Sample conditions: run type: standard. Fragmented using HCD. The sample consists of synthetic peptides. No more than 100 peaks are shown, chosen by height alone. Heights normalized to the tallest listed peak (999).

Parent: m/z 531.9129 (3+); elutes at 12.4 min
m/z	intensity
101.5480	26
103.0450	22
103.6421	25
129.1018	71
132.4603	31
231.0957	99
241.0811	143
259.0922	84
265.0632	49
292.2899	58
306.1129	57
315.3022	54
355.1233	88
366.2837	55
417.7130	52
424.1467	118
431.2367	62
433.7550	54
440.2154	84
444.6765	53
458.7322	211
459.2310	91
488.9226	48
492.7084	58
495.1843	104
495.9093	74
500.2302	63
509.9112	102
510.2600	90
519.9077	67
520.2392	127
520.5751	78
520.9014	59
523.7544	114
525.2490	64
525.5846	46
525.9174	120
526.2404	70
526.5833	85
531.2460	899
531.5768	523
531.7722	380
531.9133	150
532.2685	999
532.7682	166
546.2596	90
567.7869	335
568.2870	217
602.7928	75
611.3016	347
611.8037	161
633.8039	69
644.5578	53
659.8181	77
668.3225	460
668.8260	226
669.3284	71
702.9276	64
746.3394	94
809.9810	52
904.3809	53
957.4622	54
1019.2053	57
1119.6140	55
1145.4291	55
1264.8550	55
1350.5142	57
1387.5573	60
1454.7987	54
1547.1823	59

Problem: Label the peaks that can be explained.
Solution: a2 (231.0957) | b2-H2O (241.0811) | b2 (259.0922) | b3-H2O (355.1233) | y3 (431.2367) | y7++ (458.7322) | y7++ M+1 (459.2310) | y8-NH3++ (523.7544) | p-NH3+++ (526.2404) | p+++ (531.9133) | y4 (546.2596) | y9++ (567.7869) | y9++ M+1 (568.2870) | y10-NH3++ (602.7928) | y10++ (611.3016) | y10++ M+1 (611.8037) | y11++ (668.3225) | y11++ M+1 (668.8260) | y11++ M+2 (669.3284)

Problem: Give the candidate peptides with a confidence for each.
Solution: EENSAFKNQDQQR (confidence 99%)

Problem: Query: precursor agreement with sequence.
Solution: The expected m/z is 531.9132, making the error -0.7 ppm.

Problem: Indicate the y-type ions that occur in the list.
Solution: y3, y4, y7, y9, y10 and y11.